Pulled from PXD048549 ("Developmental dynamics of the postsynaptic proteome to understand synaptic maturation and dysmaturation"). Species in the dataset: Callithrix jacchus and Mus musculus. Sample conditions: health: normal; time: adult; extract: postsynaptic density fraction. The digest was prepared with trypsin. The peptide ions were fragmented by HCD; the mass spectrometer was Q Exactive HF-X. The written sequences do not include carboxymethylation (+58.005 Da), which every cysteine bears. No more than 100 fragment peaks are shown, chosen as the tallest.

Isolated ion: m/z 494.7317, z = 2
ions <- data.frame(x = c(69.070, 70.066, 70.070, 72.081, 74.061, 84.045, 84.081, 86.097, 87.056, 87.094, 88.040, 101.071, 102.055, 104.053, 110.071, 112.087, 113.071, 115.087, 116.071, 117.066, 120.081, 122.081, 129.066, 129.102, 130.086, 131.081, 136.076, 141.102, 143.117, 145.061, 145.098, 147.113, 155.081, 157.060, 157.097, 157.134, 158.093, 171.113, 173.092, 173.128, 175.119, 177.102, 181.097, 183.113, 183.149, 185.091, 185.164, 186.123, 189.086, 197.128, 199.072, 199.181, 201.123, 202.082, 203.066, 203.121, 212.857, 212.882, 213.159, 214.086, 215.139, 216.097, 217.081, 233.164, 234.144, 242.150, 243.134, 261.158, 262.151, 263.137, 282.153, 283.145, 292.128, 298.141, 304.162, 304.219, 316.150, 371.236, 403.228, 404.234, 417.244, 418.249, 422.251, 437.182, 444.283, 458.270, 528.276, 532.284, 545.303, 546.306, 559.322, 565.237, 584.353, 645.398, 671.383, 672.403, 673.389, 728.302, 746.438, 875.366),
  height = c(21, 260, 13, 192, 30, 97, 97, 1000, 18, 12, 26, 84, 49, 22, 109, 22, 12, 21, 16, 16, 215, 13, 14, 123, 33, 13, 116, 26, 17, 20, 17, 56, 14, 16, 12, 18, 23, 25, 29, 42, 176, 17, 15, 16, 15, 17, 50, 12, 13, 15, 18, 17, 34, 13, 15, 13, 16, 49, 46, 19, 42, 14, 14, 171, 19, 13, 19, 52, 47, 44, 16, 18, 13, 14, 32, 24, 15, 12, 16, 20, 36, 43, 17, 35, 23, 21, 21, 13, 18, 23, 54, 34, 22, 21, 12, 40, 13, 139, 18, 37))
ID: IFYQTCR, 95%
Modifications: only the fixed ones | Elemental formula: C44H65N11O13S | Calculated mass: 987.4484 Da | Precursor mass error: +0.4 ppm | Explained intensity: 47%
Peak assignments:
* 175.119 = y1 +R
* 437.182 = y3 +TC
* 565.237 = y4 +Q
* 728.302 = y5 +Y
* 875.366 = y6 +F
* 261.158 = b2 +IF
* 158.093 = y1-NH3
* 233.164 = a2
* 292.128 = int. YQ
* 74.061 = imm(T)
* 84.045 = imm(Q-NH3)
* 86.097 = imm(L/I)
* 101.071 = imm(Q)
* 112.087 = imm(R-NH3)
* 120.081 = imm(F)
* 136.076 = imm(Y)